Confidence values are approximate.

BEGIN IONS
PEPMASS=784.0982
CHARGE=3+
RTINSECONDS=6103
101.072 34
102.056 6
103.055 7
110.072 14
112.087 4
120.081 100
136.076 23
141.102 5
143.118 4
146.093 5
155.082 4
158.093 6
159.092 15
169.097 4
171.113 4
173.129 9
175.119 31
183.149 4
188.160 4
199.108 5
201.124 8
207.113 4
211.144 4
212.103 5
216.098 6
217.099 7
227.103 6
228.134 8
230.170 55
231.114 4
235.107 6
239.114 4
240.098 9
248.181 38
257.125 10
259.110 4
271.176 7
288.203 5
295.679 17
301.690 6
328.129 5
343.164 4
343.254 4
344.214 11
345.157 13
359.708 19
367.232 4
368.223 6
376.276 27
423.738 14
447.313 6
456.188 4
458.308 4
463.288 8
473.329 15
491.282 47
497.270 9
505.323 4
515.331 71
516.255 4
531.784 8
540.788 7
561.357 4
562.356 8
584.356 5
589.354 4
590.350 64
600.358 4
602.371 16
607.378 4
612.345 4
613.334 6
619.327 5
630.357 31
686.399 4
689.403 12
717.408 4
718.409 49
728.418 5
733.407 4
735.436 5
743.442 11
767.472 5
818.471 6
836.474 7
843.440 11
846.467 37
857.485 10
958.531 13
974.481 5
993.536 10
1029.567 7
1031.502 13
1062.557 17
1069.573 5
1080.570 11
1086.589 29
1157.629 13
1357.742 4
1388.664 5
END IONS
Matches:
#1 (+229.16)-NFVQQFSLAGATNLN(+0.98)GGLLR (confidence 99%)
Mods: a TMT 6/10/11-plex tag on the N-terminus and deamidation on N15 | Precursor mass error: +3.6 ppm | Explained intensity: 63% | Backbone bonds with an ion: 18 of 19 | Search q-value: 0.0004 | Source protein: Inter-alpha-trypsin inhibitor heavy chain H1 (ITIH1, Q0VCM5) | Measured neutral mass: 2349.273 Da
Marked peaks:
y(1) 175.119
y(2) 288.203
y(4) 458.308
y(5) 515.331
y(6) 630.357
y(7) 743.442
y(8) 857.485
y(9) 958.531
y(10) 1029.567
y(11) 1086.589
y(12) 1157.629
y(14) 1357.742
b(1) 344.214
b(2) 491.282
b(3) 590.350
b(4) 718.409
b(5) 846.467
b(6) 993.536
b(7) 1080.570
y(1)-NH3 158.093
y(2)-NH3 271.176
y(6)-NH3 613.334
y(11)-NH3 1069.573
b(7)-H2O 1062.557
a(2) 463.288
a(3) 562.356
a(5) 818.471
int(GL-CO) 143.118
int(GL) 171.113
int(SL-CO) 173.129
int(SL) 201.124
int(FS-CO) 207.113
int(TN) 216.098
int(FS-H2O) 217.099
int(VQ) 228.134
int(FS) 235.107
int(QQ) 257.125
int(NLN(+0.98)) 343.164
Q immonium 101.072
R-NH3 immonium 112.087
F immonium 120.081
intact tag 230.170

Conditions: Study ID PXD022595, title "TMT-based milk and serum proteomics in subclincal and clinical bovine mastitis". Organism: Bos taurus. Proteolysis was carried out with trypsin. MS used: Q Exactive.